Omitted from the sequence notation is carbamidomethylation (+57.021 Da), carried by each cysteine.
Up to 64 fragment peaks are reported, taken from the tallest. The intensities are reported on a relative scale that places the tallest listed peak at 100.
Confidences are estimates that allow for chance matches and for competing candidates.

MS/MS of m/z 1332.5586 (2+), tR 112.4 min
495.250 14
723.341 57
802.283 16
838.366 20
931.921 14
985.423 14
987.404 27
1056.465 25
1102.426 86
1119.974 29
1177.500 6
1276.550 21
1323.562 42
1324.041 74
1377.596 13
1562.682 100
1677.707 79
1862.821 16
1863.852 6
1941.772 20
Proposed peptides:
  YFDSSSDGKN(+0.98)GQTGYAFDNNGGYAK | 99%
Modifications: deamidation on N10; Matched intensity: 99%; From protein: Outer-membrane porin E (oprE, Q88R99); Location: 249-273; Order taken from the database: Y1-F2, S4-D7, G8-K9, G11-Q12, G14-Y15, G21-K25
Peak identities: 495.250: y_5, 723.341: y_7, 802.283: b_7, 838.366: y_8, 931.921: y_18++, 985.423: y_9, 987.404: b_9, 1056.465: y_10, 1102.426: b_10, 1119.974: y_22++, 1177.500: y_23++, 1276.550: y_12, 1323.562: p-H2O++, 1324.041: p-NH3++, 1377.596: y_13, 1562.682: y_15, 1677.707: y_16, 1862.821: y_18, 1941.772: b_18

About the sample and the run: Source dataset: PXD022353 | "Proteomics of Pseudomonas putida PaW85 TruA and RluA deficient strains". Derived from Pseudomonas putida KT2440. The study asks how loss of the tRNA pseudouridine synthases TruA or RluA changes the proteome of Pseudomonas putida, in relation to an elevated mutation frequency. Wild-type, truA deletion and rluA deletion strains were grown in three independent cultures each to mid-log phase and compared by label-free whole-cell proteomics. Sample details: strain: PaW85 (KT2440 isogenic); material: whole cells; genotype: wild type; medium: M9 glucose + casamino acids; time: mid-log phase. The digesting enzyme was trypsin. Measurements were performed with LTQ Orbitrap XL as the instrument.